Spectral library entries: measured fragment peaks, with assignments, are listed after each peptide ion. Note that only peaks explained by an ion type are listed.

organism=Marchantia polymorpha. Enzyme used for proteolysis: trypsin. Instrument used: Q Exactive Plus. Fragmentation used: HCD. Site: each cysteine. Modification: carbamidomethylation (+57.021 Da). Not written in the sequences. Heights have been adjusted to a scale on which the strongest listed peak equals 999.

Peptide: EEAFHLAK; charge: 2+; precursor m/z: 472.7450
102.055 331 a1
110.071 835 imm(H)
120.081 798 imm(F)
129.102 999 y1-H2O
130.086 522 y1-NH3
147.113 788 y1
218.150 430 y2
231.096 409 a2
241.081 300 b2-H2O
251.150 324 HL internal
259.091 130 b2
285.133 129 FH internal
312.119 144 b3-H2O
331.233 442 y3
343.703 263 y6²⁺
356.171 311 AFH internal
398.220 125 FHL internal
399.220 197 y7-H2O²⁺
463.739 740 p-H2O²⁺
468.292 541 y4
596.245 517 b5-H2O
615.361 299 y5
686.398 457 y6
709.329 272 b6-H2O
780.363 151 b7-H2O
Chance of being right: 99%